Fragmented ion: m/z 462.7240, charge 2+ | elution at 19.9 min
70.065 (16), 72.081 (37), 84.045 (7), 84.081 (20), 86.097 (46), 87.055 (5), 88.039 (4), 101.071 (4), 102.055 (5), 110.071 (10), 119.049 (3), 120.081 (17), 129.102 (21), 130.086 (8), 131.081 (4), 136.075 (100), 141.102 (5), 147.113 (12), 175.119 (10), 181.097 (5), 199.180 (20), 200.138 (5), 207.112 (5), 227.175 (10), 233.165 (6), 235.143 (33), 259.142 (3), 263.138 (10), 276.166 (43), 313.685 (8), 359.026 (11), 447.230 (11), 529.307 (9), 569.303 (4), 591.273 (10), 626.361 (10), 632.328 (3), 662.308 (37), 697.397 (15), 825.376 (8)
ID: VYAEADTR, 99%
Molecular formula: C39H61N11O15; Theoretical neutral mass: 923.4349 Da; Explained intensity: 51%; From protein: Phosphoacetylglucosamine mutase (MEDL_64208, A0A8S3VCR9); Location: 558-565; Precursor neutral mass: 923.433 Da; Order taken from the database: E4-D6
Fragment annotation: y1 (175.119); y2 (276.166); y5 (591.273); y6 (662.308); y7 (825.376); b2 (263.138); y2-NH3 (259.142); a2 (235.143); immonium V (72.081); immonium E-H2O (84.045); immonium D (88.039); immonium E (102.055); immonium Y (136.075)

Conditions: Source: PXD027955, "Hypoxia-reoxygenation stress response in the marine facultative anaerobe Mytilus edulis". Sample origin: Mytilus edulis. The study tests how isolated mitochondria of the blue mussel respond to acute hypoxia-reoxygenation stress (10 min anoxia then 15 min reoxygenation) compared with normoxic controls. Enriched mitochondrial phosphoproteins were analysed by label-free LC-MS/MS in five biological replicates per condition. Sample conditions: material: digestive gland mitochondria; extract: phosphoprotein enrichment; treatment: hypoxia-reoxygenation (10 min anoxia, 15 min reoxygenation). The protein sample was treated with trypsin for digestion. The peptides were measured on Q Exactive.